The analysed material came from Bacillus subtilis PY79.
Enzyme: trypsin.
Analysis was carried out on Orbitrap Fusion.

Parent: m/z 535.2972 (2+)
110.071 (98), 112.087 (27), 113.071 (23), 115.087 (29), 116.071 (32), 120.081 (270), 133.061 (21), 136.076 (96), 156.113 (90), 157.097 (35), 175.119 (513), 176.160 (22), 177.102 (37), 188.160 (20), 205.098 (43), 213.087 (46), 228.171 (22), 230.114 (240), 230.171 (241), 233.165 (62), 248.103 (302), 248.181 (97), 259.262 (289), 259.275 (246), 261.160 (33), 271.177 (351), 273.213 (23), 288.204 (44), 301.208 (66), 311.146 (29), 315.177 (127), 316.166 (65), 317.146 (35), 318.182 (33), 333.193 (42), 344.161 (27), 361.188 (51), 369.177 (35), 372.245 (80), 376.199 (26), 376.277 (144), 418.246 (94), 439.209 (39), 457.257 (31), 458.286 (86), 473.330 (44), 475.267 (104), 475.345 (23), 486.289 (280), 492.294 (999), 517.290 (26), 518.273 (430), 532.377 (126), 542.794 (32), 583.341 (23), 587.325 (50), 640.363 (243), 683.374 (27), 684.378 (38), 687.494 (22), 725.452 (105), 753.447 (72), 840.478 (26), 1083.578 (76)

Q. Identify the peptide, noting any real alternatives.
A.
- (+229.16)-AANPGISPN (99%)

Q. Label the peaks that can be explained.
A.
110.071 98 ?
112.087 27 ?
113.071 23 ?
115.087 29 ?
116.071 32 ?
120.081 270 ?
133.061 21 y1
136.076 96 ?
156.113 90 ?
157.097 35 ?
175.119 513 ?
176.160 22 ?
177.102 37 ?
188.160 20 ?
205.098 43 ?
213.087 46 y2-NH3
228.171 22 ?
230.114 240 y2
230.171 241 tag ion
233.165 62 ?
248.103 302 ?
248.181 97 ?
259.262 289 ?
259.275 246 ?
261.160 33 ?
271.177 351 ?
273.213 23 a1
288.204 44 ?
301.208 66 b1
311.146 29 ?
315.177 127 ?
316.166 65 ?
317.146 35 y3
318.182 33 ?
333.193 42 ?
344.161 27 ?
361.188 51 ?
369.177 35 ?
372.245 80 b2
376.199 26 ?
376.277 144 ?
418.246 94 ?
439.209 39 ?
457.257 31 ?
458.286 86 ?
473.330 44 ?
475.267 104 ?
475.345 23 ?
486.289 280 b3
492.294 999 ?
517.290 26 ?
518.273 430 ?
532.377 126 ?
542.794 32 ?
583.341 23 b4
587.325 50 ?
640.363 243 b5
683.374 27 ?
684.378 38 ?
687.494 22 ?
725.452 105 a6
753.447 72 b6
840.478 26 b7
1083.578 76 ?

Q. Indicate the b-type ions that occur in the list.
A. b1, b2, b3, b4, b5, b6 and b7.

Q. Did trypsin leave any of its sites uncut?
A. The peptide contains none.